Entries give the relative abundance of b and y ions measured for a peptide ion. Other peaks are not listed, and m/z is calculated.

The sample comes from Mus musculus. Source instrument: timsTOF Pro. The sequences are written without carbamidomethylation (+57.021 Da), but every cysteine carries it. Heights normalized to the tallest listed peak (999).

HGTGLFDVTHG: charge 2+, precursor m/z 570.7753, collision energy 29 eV
[827.405, 999] (b(8))
[314.146, 884] (y(3))
[466.241, 884] (b(5))
[845.415, 768] (y(8))
[413.214, 756] (y(4))
[788.394, 692] (y(7))
[1003.484, 589] (y(10))
[728.336, 563] (b(7))
[613.309, 525] (b(6))
[528.241, 410] (y(5))
[928.452, 115] (b(9))

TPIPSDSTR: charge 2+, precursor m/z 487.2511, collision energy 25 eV
[662.310, 999] (y(6))
[565.258, 365] (y(5))
[312.192, 247] (b(3))
[775.394, 213] (y(7))
[872.447, 171] (y(8))
[409.245, 157] (b(4))
[496.277, 157] (b(5))
[478.226, 146] (y(4))
[363.199, 109] (y(3))
[611.304, 93] (b(6))

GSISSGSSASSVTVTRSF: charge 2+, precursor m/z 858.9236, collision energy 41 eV
[510.267, 999] (y(4))
[710.383, 898] (y(6))
[809.452, 697] (y(7))
[896.484, 660] (y(8))
[576.262, 641] (b(7))
[609.336, 541] (y(5))
[345.177, 495] (b(4))
[983.516, 467] (y(9))
[734.332, 449] (b(9))
[489.230, 422] (b(6))
[1007.464, 358] (b(12))
[663.294, 339] (b(8))
[821.364, 330] (b(10))
[1054.553, 229] (y(10))

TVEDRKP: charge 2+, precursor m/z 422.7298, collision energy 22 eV
[400.267, 999] (y(3))
[445.193, 843] (b(4))
[601.294, 718] (b(5))
[515.294, 648] (y(4))
[644.336, 624] (y(5))
[743.405, 609] (y(6))
[729.389, 601] (b(6))
[330.166, 265] (b(3))

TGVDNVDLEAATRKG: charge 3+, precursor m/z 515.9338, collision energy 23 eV
[644.828, 999] (y(12)²⁺)
[722.873, 698] (y(14)²⁺)
[603.357, 591] (y(6))
[694.362, 511] (y(13)²⁺)
[530.293, 463] (y(10)²⁺)
[423.246, 426] (y(8)²⁺)
[480.759, 393] (y(9)²⁺)
[960.511, 382] (y(9))
[586.283, 290] (b(6))
[587.315, 268] (y(11)²⁺)
[302.182, 264] (y(6)²⁺)
[732.400, 250] (y(7))
[366.704, 220] (y(7)²⁺)
[487.215, 202] (b(5))
[701.310, 198] (b(7))
[1059.579, 195] (y(10))
[373.172, 176] (b(4))
[461.283, 140] (y(4))
[532.320, 140] (y(5))
[845.484, 129] (y(8))
[943.437, 95] (b(9))
[1085.511, 81] (b(11))
[814.394, 37] (b(8))

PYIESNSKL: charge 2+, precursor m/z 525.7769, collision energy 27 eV
[953.494, 999] (y(8))
[503.250, 982] (b(4))
[790.430, 932] (y(7))
[677.346, 799] (y(6))
[590.282, 733] (b(5))
[461.272, 716] (y(4))
[704.325, 666] (b(6))
[548.304, 549] (y(5))
[919.452, 366] (b(8))

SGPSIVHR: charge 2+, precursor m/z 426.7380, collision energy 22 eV
[611.362, 999] (y(5))
[524.330, 622] (y(4))
[708.415, 542] (y(6))
[411.246, 514] (y(3))
[442.230, 462] (b(5))
[312.178, 405] (y(2))
[765.437, 274] (y(7))
[678.357, 205] (b(7))
[541.298, 200] (b(6))

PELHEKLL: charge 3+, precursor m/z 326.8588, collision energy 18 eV
[376.737, 999] (y(6)²⁺)
[340.187, 749] (b(3))
[441.258, 676] (y(7)²⁺)
[320.195, 551] (y(5)²⁺)
[367.695, 529] (b(6)²⁺)
[424.237, 521] (b(7)²⁺)
[639.382, 463] (y(5))
[734.383, 411] (b(6))
[606.288, 345] (b(5))
[502.324, 316] (y(4))
[477.246, 235] (b(4))

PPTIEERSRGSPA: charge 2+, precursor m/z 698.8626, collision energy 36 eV
[487.262, 999] (y(5))
[667.330, 612] (b(6))
[574.294, 562] (y(6))
[730.395, 512] (y(7))
[823.431, 300] (b(7))
[859.438, 300] (y(8))
[538.287, 137] (b(5))
[910.463, 112] (b(8))